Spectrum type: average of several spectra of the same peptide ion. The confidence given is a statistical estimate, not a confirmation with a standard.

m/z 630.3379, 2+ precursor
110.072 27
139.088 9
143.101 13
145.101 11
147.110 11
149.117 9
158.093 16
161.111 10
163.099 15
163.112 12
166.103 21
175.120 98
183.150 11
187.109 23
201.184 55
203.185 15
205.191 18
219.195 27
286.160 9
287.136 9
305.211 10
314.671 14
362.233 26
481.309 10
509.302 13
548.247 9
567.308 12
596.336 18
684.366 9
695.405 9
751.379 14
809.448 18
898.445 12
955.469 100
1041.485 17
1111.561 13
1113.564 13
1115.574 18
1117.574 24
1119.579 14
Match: (itraq8)-GFSVNFER [0.99]
Elemental formula: C50[13C]7H86N15[15N]O16
Calculated mass: 1258.6613 Da
Cleavages seen: 6 of 7
From protein: Cytidylate kinase (cmk, P0A6I0)
Residues: 166-173
Protein's organism: Escherichia coli
Order taken from the database: F6-E7
Marked peaks: 158.093 [y1-NH3], 175.120 [y1], 287.136 [y2-NH3], 305.211 [intact tag], 362.233 [b1], 481.309 [a2], 509.302 [b2], 548.247 [y4-NH3], 596.336 [b3], 695.405 [b4], 751.379 [y6], 809.448 [b5], 898.445 [y7]

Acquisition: Species sampled: Escherichia coli. Ions fragmented via HCD.